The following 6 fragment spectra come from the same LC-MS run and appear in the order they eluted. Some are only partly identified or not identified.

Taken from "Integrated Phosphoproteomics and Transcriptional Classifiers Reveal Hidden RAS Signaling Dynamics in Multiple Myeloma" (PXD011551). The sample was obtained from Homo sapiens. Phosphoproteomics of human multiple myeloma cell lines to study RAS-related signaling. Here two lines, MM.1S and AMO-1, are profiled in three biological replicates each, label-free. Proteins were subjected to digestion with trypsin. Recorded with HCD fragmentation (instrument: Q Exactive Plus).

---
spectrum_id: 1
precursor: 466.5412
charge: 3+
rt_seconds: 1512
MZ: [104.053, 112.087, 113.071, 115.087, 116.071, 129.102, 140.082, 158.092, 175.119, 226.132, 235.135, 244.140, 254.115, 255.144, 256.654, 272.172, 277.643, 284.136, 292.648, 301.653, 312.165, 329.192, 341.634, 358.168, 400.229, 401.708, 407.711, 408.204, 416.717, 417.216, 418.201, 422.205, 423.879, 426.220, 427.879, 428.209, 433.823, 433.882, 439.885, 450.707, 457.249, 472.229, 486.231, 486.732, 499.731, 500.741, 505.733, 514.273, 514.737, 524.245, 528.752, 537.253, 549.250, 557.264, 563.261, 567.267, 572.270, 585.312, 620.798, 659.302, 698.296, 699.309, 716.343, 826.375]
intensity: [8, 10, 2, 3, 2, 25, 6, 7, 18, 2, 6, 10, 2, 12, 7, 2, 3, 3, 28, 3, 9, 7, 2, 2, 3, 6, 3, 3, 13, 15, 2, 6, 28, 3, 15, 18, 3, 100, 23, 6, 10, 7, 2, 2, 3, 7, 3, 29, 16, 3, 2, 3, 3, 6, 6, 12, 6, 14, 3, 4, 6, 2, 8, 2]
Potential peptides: {"RSS(+79.97)RDMAGGAGPR": "90%", "RS(+79.97)SRDMAGGAGPR": "10%"}
The doubt is over which residue is modified.
Share of listed intensity explained: 57%; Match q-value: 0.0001; Neutral mass: 1396.602 Da; Order not shown by the fragments: R1-S2, S3-D5
What each peak is (top candidate): M immonium = 104.053 | R-NH3 immonium = 112.087 | y1-NH3 = 158.092 | y1 = 175.119 | b2-H2O = 226.132 | b4-H3PO4 2+ = 235.135 | b2 = 244.140 | y2-NH3 = 255.144 | y2 = 272.172 | b5-H3PO4 2+ = 292.648 | y3-NH3 = 312.165 | y3 = 329.192 | b5 2+ = 341.634 | b6-H3PO4 2+ = 358.168 | y4 = 400.229 | b8-H3PO4 2+ = 422.205 | prec-H3PO4 3+ = 433.882 | b9-H3PO4 2+ = 450.707 | y5 = 457.249 | b10-H3PO4 2+ = 486.231 | b10-H3PO4 2+ iso1 = 486.732 | y6 = 514.273 | b11-H3PO4 2+ = 514.737 | y11-H3PO4 2+ = 528.752 | b12-H3PO4 2+ = 563.261 | y12-H3PO4 2+ = 572.270 | y7 = 585.312 | prec 2+ = 699.309 | y8 = 716.343

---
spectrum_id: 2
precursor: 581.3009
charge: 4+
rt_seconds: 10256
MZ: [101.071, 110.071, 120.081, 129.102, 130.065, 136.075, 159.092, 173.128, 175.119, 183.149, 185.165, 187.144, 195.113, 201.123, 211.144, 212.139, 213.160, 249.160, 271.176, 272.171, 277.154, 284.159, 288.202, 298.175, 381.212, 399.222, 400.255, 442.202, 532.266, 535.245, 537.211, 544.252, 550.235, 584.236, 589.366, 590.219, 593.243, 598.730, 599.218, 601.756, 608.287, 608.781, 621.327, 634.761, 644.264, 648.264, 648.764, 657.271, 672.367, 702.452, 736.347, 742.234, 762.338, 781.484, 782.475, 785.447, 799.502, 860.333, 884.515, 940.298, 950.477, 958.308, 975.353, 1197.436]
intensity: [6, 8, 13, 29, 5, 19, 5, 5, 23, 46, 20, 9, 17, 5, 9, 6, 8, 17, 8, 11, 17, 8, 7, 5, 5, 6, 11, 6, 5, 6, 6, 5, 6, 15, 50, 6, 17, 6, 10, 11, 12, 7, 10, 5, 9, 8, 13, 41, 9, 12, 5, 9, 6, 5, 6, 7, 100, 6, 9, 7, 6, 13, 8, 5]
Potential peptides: {"S(+79.97)RSESDSEKVQPLPISTIIR": "45%", "SRS(+79.97)ESDSEKVQPLPISTIIR": "35%", "SRSES(+79.97)DSEKVQPLPISTIIR": "15%"}
The doubt is over which residue is modified.
Neutral mass: 2321.174 Da
What each peak is (top candidate): Q immonium = 101.071 | internal IS-CO = 173.128 | y1 = 175.119 | internal PL-CO = 183.149 | internal IS = 201.123 | internal PL = 211.144 | y2-NH3 = 271.176 | y2 = 288.202 | internal PIS = 298.175 | internal PIST = 399.222 | y7 2+ = 400.255 | b4-H3PO4 = 442.202 | b10-H3PO4 2+ = 544.252 | b10-H2O 2+ = 584.236 | y5 = 589.366 | b10 2+ = 593.243 | b11-H3PO4 2+ = 608.287 | b6-H3PO4 = 644.264 | b11-H2O 2+ = 648.264 | b11-NH3 2+ = 648.764 | b11 2+ = 657.271 | y6 = 702.452 | b6 = 742.234 | b13 2+ = 762.338 | y7-H2O = 781.484 | y7-NH3 = 782.475 | y7 = 799.502 | b8-H3PO4 = 860.333 | b8-H2O = 940.298 | b8 = 958.308

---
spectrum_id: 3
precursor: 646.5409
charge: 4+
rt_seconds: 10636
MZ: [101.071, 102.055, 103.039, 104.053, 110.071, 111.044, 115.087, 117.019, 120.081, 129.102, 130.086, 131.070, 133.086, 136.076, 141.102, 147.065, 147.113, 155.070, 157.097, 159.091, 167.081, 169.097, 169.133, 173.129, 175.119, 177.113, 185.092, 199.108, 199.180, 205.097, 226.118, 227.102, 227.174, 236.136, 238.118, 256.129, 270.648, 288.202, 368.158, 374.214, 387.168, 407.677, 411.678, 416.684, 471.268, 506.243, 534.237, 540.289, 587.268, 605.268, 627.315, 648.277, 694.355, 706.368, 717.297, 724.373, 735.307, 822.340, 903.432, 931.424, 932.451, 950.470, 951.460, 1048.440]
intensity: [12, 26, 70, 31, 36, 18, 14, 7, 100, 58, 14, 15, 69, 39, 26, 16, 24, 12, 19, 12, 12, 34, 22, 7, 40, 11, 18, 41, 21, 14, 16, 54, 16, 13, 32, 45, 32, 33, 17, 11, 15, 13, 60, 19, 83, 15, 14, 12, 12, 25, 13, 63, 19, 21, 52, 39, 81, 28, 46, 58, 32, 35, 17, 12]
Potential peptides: {"SRSAMDSPVPASMFAPEPSS(+79.97)PGAAR": "90%"}
Share of listed intensity explained: 64%; Neutral mass: 2582.134 Da; Order not shown by the fragments: S1-D6, P10-A15, P16-E17, P18-S20, G22-A24
What each peak is: E immonium = 102.055 | M immonium = 104.053 | F immonium = 120.081 | internal PA-CO = 141.102 | internal SP-CO = 157.097 | internal SP-H2O = 167.081 | internal PA = 169.097 | y1 = 175.119 | internal SP = 185.092 | internal PE-CO = 199.108 | internal PGA = 226.118 | internal PE = 227.102 | y5 2+ = 236.136 | internal PAS-H2O = 238.118 | internal PAS = 256.129 | y6-H3PO4 2+ = 270.648 | b7 2+ = 368.158 | y4 = 374.214 | internal PASM = 387.168 | b8-H2O 2+ = 407.677 | y8 2+ = 411.678 | b8 2+ = 416.684 | y5 = 471.268 | internal PASMF = 534.237 | y6-H3PO4 = 540.289 | y7-H3PO4 = 627.315 | b6 = 648.277 | b7-H2O = 717.297 | y8-H3PO4 = 724.373 | b7 = 735.307 | y8 = 822.340 | a9 = 903.432 | b9 = 931.424 | y10-H3PO4 = 950.470 | y10 = 1048.440

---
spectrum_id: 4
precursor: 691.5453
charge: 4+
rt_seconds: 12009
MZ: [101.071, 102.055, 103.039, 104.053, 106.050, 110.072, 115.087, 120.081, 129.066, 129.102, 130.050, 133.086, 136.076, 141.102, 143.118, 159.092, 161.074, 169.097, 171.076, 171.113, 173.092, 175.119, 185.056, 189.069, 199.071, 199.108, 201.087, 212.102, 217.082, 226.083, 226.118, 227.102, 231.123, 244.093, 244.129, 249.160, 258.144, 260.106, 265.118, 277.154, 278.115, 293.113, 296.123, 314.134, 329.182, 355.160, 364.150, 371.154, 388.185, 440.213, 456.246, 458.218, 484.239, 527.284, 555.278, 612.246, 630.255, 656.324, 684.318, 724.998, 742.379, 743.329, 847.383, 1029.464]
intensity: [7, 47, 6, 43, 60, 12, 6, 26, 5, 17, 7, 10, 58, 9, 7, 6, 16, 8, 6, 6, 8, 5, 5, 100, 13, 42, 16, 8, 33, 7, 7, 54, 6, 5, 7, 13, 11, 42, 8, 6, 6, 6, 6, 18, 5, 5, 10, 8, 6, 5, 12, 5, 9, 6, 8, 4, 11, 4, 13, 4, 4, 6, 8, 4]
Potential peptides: {"MGAPESGLAEYLFDKHTLGDS(+79.97)DNES": "25%", "MGAPESGLAEY(+79.97)LFDKHTLGDSDNES": "15%", "MGAPESGLAEYLFDKHT(+79.97)LGDSDNES": "10%"}
The doubt is over which residue is modified.
Neutral mass: 2762.152 Da
What each peak is (top candidate): internal GA-CO = 101.071 | E immonium = 102.055 | M immonium = 104.053 | y1 = 106.050 | H immonium = 110.072 | F immonium = 120.081 | internal GA = 129.066 | Y immonium = 136.076 | internal AP-CO = 141.102 | internal GL-CO = 143.118 | a2 = 161.074 | internal AP = 169.097 | internal GL = 171.113 | internal AE-CO = 173.092 | b2 = 189.069 | internal PE-CO = 199.108 | internal AE = 201.087 | y2-H2O = 217.082 | internal NE-H2O = 226.083 | internal GAP = 226.118 | internal PE = 227.102 | internal NE = 244.093 | internal DK = 244.129 | internal YL-CO = 249.160 | internal SGL = 258.144 | b3 = 260.106 | internal EY-CO = 265.118 | internal YL = 277.154 | internal EY = 293.113 | internal PES-H2O = 296.123 | internal PES = 314.134 | internal SGLA = 329.182 | internal GAPE = 355.160 | internal AEY = 364.150 | internal PESG = 371.154 | internal PESGL = 484.239 | internal PESGLA = 555.278 | b7-H2O = 612.246 | b7 = 630.255

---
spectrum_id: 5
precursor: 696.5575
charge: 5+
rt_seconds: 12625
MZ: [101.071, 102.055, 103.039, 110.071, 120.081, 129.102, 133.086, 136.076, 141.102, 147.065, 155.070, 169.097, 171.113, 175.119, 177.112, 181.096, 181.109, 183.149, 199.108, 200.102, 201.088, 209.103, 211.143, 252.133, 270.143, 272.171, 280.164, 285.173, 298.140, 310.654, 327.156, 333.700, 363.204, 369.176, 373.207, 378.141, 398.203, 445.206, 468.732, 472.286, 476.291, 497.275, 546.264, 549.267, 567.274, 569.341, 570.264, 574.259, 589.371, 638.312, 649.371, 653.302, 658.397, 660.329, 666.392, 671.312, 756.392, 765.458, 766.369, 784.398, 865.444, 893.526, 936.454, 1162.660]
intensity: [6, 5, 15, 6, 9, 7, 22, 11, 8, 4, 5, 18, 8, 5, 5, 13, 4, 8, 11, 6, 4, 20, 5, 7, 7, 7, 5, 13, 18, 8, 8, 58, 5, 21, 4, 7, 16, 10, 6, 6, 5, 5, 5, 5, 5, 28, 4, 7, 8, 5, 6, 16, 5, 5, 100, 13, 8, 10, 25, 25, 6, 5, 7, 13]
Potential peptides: {"HAPTYTIPLS(+79.97)PVLS(+79.97)PTLPAEAPTAQVPPSLPR": "75%", "HAPTYTIPLS(+79.97)PVLSPT(+79.97)LPAEAPTAQVPPSLPR": "10%"}
The doubt is over which residue is modified.
Neutral mass: 3477.751 Da
What each peak is (top candidate): Q immonium = 101.071 | E immonium = 102.055 | H immonium = 110.071 | Y immonium = 136.076 | internal AP-CO = 141.102 | internal AP = 169.097 | internal PT-CO = 171.113 | y1 = 175.119 | internal PT-H2O = 181.096 | a2 = 181.109 | internal IP-CO = 183.149 | internal PT = 199.108 | internal AQ = 200.102 | internal AE = 201.088 | b2 = 209.103 | internal IP = 211.143 | internal APT-H2O = 252.133 | internal APT = 270.143 | y2 = 272.171 | y5 2+ = 285.173 | internal PAE = 298.140 | b6-H2O 2+ = 327.156 | y6 2+ = 333.700 | internal PAEA = 369.176 | internal PLS(+79.97) = 378.141 | internal PTAQ = 398.203 | y4 = 472.286 | internal PAEAPT = 567.274 | y5 = 569.341 | b5 = 570.264 | internal PLS(+79.97)PV = 574.259 | y6-NH3 = 649.371 | b6-H2O = 653.302 | y6 = 666.392 | b6 = 671.312 | y7 = 765.458 | b7 = 784.398 | y8 = 893.526 | y11 = 1162.660

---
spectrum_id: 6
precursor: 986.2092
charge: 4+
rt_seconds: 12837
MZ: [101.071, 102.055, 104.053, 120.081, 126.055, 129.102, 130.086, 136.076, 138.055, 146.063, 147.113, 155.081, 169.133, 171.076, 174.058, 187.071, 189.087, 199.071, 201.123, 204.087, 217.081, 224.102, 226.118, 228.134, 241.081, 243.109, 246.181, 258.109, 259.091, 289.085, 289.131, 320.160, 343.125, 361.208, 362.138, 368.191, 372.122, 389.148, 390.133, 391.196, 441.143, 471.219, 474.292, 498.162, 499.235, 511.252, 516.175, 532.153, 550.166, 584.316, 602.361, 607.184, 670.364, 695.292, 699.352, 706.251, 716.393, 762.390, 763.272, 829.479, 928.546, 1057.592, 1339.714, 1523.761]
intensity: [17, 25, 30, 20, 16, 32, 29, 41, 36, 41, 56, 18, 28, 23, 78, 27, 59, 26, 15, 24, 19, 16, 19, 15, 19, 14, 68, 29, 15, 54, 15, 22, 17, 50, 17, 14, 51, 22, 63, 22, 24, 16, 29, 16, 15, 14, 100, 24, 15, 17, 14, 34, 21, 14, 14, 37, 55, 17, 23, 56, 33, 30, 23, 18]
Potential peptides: {"(+42.01)-MDTC(+57.02)GVGYVALGEAGPVGNMTVVDS(+79.97)PGQEVLNQLDVK": "98%"}
Share of listed intensity explained: 77%; Neutral mass: 3940.808 Da; Order not shown by the fragments: Y8-S25, P26-Q28, N32-Q33
What each peak is: Q immonium = 101.071 | E immonium = 102.055 | M immonium = 104.053 | y1-H2O = 129.102 | y1-NH3 = 130.086 | Y immonium = 136.076 | a1 = 146.063 | y1 = 147.113 | internal GP = 155.081 | b1 = 174.058 | internal GE = 187.071 | internal DT-CO = 189.087 | internal DT-H2O = 199.071 | internal TV = 201.123 | internal DT = 217.081 | internal AGP = 226.118 | internal LN = 228.134 | internal NQ = 243.109 | y2 = 246.181 | internal QE = 258.109 | b2 = 289.085 | internal VGY = 320.160 | y3 = 361.208 | a3 = 362.138 | internal PVGN = 368.191 | b3-H2O = 372.122 | b3 = 390.133 | internal GYVA = 391.196 | internal NQLD = 471.219 | y4 = 474.292 | internal PVGNM = 499.235 | internal PGQEV = 511.252 | b4-H2O = 532.153 | b4 = 550.166 | y10-H2O 2+ = 584.316 | b5 = 607.184 | y12 2+ = 670.364 | b6 = 706.251 | y6 = 716.393 | y14-H3PO4 2+ = 762.390 | b7 = 763.272 | y7 = 829.479 | y8 = 928.546 | y9 = 1057.592 | y12 = 1339.714 | y14-H3PO4 = 1523.761